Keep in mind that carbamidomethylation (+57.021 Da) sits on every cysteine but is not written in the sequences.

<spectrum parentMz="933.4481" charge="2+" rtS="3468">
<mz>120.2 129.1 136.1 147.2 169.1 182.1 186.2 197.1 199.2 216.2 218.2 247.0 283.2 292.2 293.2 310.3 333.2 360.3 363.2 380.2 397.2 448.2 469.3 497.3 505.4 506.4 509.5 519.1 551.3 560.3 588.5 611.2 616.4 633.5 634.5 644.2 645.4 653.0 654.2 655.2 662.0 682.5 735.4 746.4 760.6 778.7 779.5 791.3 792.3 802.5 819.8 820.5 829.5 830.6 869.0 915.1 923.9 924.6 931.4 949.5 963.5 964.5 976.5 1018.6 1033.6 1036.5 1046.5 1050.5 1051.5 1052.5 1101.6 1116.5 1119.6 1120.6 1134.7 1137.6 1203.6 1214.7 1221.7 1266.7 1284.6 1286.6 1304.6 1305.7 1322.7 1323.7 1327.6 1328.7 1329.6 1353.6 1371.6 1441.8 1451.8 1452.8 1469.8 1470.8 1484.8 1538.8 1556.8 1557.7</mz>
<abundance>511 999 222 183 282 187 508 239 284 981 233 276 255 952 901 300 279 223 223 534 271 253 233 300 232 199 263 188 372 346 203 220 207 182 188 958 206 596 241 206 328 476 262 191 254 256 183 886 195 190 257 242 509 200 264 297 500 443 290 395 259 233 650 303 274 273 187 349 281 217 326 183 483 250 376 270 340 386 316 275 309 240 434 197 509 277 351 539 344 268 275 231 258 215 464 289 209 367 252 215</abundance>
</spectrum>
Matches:
* GKPVYHFFGTSTFSQY (prob. 0.99)
Mods: none
Elemental formula: C90H120N20O24
Monoisotopic mass: 1864.8784 Da
Error: +1.7 ppm
Explained intensity: 32%
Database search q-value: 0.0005
Species: Homo sapiens
Cleavage: one end was not made by the enzyme
Residues the ladder does not order: G1-K2, Y5-H6
Ion assignments:
y1	182.1
y2	310.3
y3	397.2
y5	645.4
y12	1484.8
b2	186.2
b3	283.2
b6	682.5
b7	829.5
b8	976.5
b9	1033.6
b10	1134.7
b11	1221.7
b12	1322.7
b13	1469.8
b13(2+)	735.4
b14	1556.8
y2-18	292.2
b2-17	169.1
b10-18	1116.5
b11-18	1203.6
b13-18	1451.8
b14-18	1538.8
a13	1441.8
parent-18(2+)	924.6
immonium F	120.2
immonium Y	136.1
b7+i	830.6
b12+i	1323.7
b13+i	1470.8
b14+i	1557.7

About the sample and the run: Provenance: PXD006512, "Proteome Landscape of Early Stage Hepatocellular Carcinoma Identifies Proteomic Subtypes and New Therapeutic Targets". Sampled organism(s): Homo sapiens. Proteomic profiling of tumor and paired non-tumor liver tissues from patients with early-stage hepatocellular carcinoma, used to define proteomic subtypes with different clinical outcomes and candidate therapeutic targets. Each sample was pre-fractionated and analysed label-free. Digestion was done with trypsin. The fragmentation method was HCD, and the measurements were made on Orbitrap Fusion. Low-resolution MS/MS; allow 0.5 m/z on fragment masses.